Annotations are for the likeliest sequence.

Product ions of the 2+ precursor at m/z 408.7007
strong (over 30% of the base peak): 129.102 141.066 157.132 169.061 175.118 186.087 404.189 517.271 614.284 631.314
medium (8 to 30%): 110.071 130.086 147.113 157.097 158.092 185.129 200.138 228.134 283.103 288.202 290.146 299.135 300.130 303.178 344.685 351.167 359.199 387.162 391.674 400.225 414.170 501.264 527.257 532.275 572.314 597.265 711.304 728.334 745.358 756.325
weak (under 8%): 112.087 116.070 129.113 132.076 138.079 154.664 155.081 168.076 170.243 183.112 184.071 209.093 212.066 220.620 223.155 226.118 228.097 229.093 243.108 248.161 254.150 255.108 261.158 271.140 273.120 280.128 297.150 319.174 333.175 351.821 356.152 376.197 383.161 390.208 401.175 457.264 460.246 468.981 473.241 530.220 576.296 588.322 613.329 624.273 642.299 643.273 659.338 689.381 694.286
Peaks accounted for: immonium R-NH3 (112.087), immonium R (129.113), a(2) (158.092), b(2)-H2O (168.076), b(2)-NH3 (169.061), y(1) (175.118), b(2) (186.087), internal NL-CO (200.138), internal NL (228.134), internal NN (229.093), y(2)-NH3 (273.120), b(3)-NH3 (283.103), y(2) (290.146), b(3) (300.130), y(3)-NH3 (387.162), y(3) (404.189), y(4) (517.271), b(5) (527.257), y(5)-NH3 (614.284), b(6)-H2O (624.273), y(5) (631.314), y(6)-NH3 (728.334), y(6) (745.358)
Likeliest peptide: ANNLNDR [0.99]
Elemental formula: C31H53N13O13; Error: -2.1 ppm; Cleavages seen: 6 of 6; Neutral mass: 815.387 Da

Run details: Peptides were generated by digestion with trypsin. Acquisition: HCD on Orbitrap Exploris 480.